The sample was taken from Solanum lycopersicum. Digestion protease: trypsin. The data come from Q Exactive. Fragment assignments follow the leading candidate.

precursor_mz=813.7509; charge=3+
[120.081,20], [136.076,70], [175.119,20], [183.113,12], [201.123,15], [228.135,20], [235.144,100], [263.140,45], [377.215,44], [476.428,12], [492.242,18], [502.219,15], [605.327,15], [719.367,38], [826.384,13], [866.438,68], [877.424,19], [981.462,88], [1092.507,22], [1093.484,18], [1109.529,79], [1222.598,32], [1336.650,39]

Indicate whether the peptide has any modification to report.
None.

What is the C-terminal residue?
The residue is arginine (R).

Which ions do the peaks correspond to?
y(1)	175.119
y(3)	377.215
y(4)	492.242
y(5)	605.327
y(6)	719.367
y(7)	866.438
y(8)	981.462
y(9)	1109.529
y(10)	1222.598
y(11)	1336.650
b(2)	263.140
b(8)	877.424
y(9)-17	1092.507
a(2)	235.144
internal-LS-18	183.113
internal-LS	201.123
internal-LN	228.135
imm(F)	120.081
imm(Y)	136.076

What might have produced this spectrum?
1. VYLSADDLLLNLQDFNLDTTR (near certain)

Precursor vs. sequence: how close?
The deviation from the calculated m/z of 813.7516 is -0.8 ppm.

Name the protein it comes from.
Band 7 domain-containing protein (A0A3Q7IB34), residues 590 to 610.